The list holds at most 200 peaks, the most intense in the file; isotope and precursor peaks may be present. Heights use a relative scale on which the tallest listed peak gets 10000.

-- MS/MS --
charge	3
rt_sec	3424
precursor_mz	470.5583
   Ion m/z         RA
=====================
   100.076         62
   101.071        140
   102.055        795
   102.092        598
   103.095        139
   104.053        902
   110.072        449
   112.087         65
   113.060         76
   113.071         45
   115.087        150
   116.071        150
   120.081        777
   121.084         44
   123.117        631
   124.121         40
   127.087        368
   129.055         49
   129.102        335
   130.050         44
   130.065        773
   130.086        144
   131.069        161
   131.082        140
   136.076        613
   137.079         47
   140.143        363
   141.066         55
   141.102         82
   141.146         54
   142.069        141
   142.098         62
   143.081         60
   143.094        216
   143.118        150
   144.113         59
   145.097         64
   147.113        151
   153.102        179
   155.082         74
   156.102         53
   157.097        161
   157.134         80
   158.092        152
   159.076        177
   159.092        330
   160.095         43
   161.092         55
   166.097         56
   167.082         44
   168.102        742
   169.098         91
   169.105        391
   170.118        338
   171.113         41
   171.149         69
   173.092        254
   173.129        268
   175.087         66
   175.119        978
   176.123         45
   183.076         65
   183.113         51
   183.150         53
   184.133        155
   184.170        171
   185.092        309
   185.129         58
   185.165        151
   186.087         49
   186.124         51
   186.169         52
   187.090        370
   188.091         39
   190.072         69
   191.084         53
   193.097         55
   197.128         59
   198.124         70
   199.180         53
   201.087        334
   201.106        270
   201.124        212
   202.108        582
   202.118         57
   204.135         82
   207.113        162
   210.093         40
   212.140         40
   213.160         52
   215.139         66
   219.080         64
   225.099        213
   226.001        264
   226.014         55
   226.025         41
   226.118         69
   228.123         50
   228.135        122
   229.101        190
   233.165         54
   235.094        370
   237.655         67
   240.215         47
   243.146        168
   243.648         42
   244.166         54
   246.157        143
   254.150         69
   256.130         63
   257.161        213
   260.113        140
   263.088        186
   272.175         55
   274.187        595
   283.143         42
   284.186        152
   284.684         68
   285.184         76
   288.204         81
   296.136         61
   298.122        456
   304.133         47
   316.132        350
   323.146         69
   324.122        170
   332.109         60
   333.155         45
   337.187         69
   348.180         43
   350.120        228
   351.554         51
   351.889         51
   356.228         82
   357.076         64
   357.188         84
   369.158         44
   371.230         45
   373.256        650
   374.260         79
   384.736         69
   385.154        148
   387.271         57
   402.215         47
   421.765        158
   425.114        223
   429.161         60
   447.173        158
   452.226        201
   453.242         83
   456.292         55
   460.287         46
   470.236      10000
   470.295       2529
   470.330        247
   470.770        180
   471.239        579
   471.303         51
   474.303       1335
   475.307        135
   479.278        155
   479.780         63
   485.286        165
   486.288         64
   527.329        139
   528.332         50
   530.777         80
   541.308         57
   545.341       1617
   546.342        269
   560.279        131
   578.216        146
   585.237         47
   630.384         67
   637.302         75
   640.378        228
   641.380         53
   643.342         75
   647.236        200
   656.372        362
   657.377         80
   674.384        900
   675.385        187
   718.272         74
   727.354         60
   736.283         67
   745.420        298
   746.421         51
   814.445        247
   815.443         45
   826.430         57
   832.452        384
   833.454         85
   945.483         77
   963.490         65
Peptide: MMSPMSAEATVVR
Estimated confidence: 0.99
Could also be: none close
PTMs: none | Mass error: +1.3 ppm | Intensity explained: 29%
Assigned peaks: 102.055 -> imm. E, 104.053 -> imm. M, 112.087 -> imm. R-NH3, 158.092 -> y1-NH3, 175.119 -> y1, 176.123 -> y1 M+1, 235.094 -> a2, 237.655 -> y4 2+, 257.161 -> y2-NH3, 263.088 -> b2, 274.187 -> y2, 298.122 -> int(MSP-H2O), 316.132 -> int(MSP), 332.109 -> b3-H2O, 350.120 -> b3, 356.228 -> y3-NH3, 371.230 -> int(ATVV), 373.256 -> y3, 374.260 -> y3 M+1, 429.161 -> b4-H2O, 447.173 -> b4, 456.292 -> y4-H2O, 474.303 -> y4, 475.307 -> y4 M+1, 527.329 -> y5-H2O, 528.332 -> y5-H2O M+1, 530.777 -> y10 2+, 545.341 -> y5, 546.342 -> y5 M+1, 578.216 -> b5, 647.236 -> b6-H2O, 656.372 -> y6-H2O, 657.377 -> y6-H2O M+1, 674.384 -> y6, 675.385 -> y6 M+1, 718.272 -> b7-H2O, 736.283 -> b7, 745.420 -> y7, 746.421 -> y7 M+1, 814.445 -> y8-H2O, 815.443 -> y8-H2O M+1, 832.452 -> y8, 833.454 -> y8 M+1, 945.483 -> y9-H2O, 963.490 -> y9

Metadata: Protein digestion was performed with trypsin. Which instrument and fragmentation? Q Exactive HF and HCD.